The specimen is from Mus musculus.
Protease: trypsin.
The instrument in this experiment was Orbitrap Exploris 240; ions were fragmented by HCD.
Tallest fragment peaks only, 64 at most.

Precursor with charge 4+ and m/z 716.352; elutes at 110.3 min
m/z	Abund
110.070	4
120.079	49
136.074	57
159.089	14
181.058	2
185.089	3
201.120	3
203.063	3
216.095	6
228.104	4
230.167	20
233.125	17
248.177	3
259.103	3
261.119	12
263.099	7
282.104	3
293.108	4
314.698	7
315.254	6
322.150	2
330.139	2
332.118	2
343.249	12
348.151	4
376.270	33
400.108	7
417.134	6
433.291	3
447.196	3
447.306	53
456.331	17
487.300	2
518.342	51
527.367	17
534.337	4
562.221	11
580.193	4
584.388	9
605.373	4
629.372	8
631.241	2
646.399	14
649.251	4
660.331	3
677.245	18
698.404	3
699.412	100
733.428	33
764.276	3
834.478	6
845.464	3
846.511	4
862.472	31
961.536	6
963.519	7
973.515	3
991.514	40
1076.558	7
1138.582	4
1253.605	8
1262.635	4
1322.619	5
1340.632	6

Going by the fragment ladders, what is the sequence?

At charge 4+, a precursor m/z of 716.352 gives a neutral mass of 2861.379 Da.

Here is the y series, read from the C-terminus and starting from water plus a proton (19.018):
y1 376.270: +357.252 = K(+229.16)
y2 447.306: +71.036 = A
y3 518.342: +71.036 = A
y4 646.399: +128.057 = Q
y5 733.428: +87.029 = S
y6 846.511: +113.083 = L/I
y7 961.536: +115.025 = D
y8 1076.558: +115.022 = D
y9 1262.635: +186.077 = W
Spacing between the final y ion and MH+: 1599.75 = residues not identified by this step

For the b series, read from the N-terminus and start from a proton (1.007):
b1 343.249: +342.242 = L/I with the terminal +229.16
b2 456.331: +113.082 = L/I
b3 527.367: +71.036 = A
b4 584.388: +57.021 = G
b5 699.412: +115.024 = D
b6 862.472: +163.060 = Y
b7 991.514: +129.042 = E
b8 1138.582: +147.068 = F
b9 1253.605: +115.023 = D
b10 1340.632: +87.027 = S

From b 1340.632, y 1262.635 and the neutral mass: 260.13 = maybe L/I + M(+15.99), or P + Y; order not shown

Partial sequence: (tmt)-LLAGDYEFDS(260.13 Da)WDDLSQAAK(tmt). L = Leu or Ile.

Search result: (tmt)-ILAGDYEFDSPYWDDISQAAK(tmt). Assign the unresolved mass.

PY weighs 260.116, for the gap of 260.13.
The whole peptide comes to 2861.417 Da, against 2861.379 measured.

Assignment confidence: firm, 99%
Fragment assignments: y1 376.270, y2 447.306, y3 518.342, y4 646.399, y5 733.428, y6 846.511, y7 961.536, y8 1076.558, y9 1262.635, b1 343.249, b2 456.331, b3 527.367, b4 584.388, b5 699.412, b6 862.472, b7 991.514, b8 1138.582, b9 1253.605, b10 1340.632, y4-17 629.372, b10-18 1322.619, a1 315.254, a6 834.478, a7 963.519, internal SP 185.089, internal IS 201.120, internal DS 203.063, internal SQ 216.095, internal PY-28 233.125, internal PY 261.119, internal FD 263.099, internal YE 293.108, internal SPY-18 330.139, internal SPY 348.151, internal WDD 417.134, internal PYW 447.196, internal PYWD 562.221, internal YWDD 580.193, internal PYWDD 677.245, imm. F 120.079, imm. Y 136.074, imm. W 159.089, tag ion 230.167